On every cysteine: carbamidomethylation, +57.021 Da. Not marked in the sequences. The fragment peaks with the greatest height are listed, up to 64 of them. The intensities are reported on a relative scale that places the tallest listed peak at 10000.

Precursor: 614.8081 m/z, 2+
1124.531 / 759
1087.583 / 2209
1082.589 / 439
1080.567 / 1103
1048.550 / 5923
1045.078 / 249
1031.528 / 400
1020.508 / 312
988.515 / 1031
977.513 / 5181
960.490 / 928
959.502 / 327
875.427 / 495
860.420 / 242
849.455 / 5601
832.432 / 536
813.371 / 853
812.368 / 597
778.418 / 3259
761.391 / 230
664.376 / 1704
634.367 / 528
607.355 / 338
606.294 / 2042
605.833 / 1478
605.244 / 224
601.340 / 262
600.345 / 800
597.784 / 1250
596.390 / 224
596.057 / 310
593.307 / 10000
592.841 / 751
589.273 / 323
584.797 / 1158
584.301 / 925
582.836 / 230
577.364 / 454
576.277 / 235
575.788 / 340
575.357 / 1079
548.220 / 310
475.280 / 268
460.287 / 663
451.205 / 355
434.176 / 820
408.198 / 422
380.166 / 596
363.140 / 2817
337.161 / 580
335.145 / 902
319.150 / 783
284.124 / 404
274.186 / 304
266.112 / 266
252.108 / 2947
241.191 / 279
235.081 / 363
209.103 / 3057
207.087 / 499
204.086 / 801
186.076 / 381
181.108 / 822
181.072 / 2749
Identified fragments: b1 = 181.072, b2 = 252.108, y2 = 274.186, b3-NH3 = 363.140, b3 = 380.166, b4-NH3 = 434.176, b4 = 451.205, y4 = 460.287, b5-NH3 = 548.220, b6-NH3 = 605.244, precursor-NH3^2 = 606.294, y5 = 607.355, y6 = 664.376, y7-NH3 = 761.391, y7 = 778.418, y8-NH3 = 832.432, y8 = 849.455, y9-H2O = 959.502, y9-NH3 = 960.490, y9 = 977.513, y10-NH3 = 1031.528, y10 = 1048.550
Peptide call: [Carbamyl]-HAQANGFSVVR - fairly high, 90%
Molecular formula: C52H81N19O16; Calculated mass: 1227.6109 Da; Explained intensity: 50%; Bond coverage: 8 of 10; Measured neutral mass: 1227.602 Da

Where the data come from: The sample was prepared from Homo sapiens. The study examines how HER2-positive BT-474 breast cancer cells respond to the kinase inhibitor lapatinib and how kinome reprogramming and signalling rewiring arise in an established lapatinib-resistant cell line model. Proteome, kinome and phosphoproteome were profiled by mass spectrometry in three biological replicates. Conditions of this sample: strain: BT-474; material: cultured breast cancer cells; extract: full proteome, hydrophilic strong anion exchange fractionation; fraction: 1. The proteins were cleaved with trypsin. Fragmentation was done with HCD.